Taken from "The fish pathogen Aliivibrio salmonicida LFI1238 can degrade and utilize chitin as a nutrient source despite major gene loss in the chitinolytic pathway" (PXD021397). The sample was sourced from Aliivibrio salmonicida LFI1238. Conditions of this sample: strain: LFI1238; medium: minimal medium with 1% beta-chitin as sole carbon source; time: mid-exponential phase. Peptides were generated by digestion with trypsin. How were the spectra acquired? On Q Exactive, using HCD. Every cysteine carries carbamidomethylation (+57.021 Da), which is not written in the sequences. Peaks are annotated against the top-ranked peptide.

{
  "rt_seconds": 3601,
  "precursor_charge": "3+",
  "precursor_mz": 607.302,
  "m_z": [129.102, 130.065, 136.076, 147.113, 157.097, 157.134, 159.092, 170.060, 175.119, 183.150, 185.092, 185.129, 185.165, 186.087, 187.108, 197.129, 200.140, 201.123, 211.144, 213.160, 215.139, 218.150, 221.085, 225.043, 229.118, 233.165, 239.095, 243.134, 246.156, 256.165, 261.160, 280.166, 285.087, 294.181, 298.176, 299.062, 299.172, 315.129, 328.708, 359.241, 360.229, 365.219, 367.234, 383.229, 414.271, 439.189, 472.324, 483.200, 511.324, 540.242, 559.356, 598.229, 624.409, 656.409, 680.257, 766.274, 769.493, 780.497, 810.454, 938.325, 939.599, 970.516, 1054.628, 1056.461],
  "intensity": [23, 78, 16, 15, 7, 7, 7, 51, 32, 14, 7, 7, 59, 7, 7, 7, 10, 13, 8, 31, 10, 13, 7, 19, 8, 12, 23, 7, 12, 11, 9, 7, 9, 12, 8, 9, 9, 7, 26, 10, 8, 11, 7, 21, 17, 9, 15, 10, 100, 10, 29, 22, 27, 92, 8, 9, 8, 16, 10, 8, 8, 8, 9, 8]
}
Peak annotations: 159.09 -> imm. W | 175.12 -> y1 | 185.17 -> a2 | 213.16 -> b2 | 246.16 -> y2 | 280.17 -> internal IPS-H2O | 298.18 -> internal IPS | 299.17 -> internal VAQ | 328.71 -> y6(2+) | 359.24 -> y3 | 472.32 -> y4 | 559.36 -> y5 | 656.41 -> y6 | 766.27 -> b6 | 769.49 -> y7 | 938.33 -> b8 | 939.60 -> y9 | 1054.63 -> y10
Assignment: IVAQDWDGIIPSLLAR with an iron(III) ion in place of three protons (+52.911 Da); the site is not settled
Reliability: 90%
Alternative assignments: none
Observed mass: 1818.884 Da